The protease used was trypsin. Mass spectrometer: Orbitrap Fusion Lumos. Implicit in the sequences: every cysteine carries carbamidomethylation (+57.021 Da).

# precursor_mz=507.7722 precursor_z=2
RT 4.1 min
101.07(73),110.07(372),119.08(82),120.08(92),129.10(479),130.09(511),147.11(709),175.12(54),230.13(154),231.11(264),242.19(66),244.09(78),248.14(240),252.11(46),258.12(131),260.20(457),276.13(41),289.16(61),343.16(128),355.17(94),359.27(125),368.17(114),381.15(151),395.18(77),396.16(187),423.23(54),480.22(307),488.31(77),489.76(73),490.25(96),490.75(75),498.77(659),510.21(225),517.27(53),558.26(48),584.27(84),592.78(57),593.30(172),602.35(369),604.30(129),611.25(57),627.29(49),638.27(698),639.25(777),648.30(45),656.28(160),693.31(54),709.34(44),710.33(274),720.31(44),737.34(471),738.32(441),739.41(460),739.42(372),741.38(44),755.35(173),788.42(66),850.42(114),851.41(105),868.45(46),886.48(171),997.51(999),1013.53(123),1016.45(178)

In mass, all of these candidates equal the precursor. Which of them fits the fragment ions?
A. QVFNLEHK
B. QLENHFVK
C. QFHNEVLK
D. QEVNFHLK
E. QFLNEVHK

Selected: C, QFHNEVLK.

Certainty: 0.99
Peak identities:
639.25	b5-NH3
147.11	y1
638.27	b5-H2O
498.77	prec-H2O++
130.09	y1-NH3
129.10	y1-H2O
737.34	b6-H2O
739.41	y6
260.20	y2
738.32	b6-NH3
110.07	imm. H
602.35	y5
480.22	internal-HNEV
248.14	a2
510.21	b4-NH3
396.16	b3-NH3
755.35	b6
886.48	y7
656.28	b5
381.15	internal-HNE
258.12	b2-H2O
343.16	internal-NEV
359.27	y3
850.42	b7-H2O
851.41	b7-NH3
120.08	imm. F
244.09	internal-NE
395.18	b3-H2O
488.31	y4
101.07	a1
242.19	y2-H2O
252.11	internal-HN
276.13	b2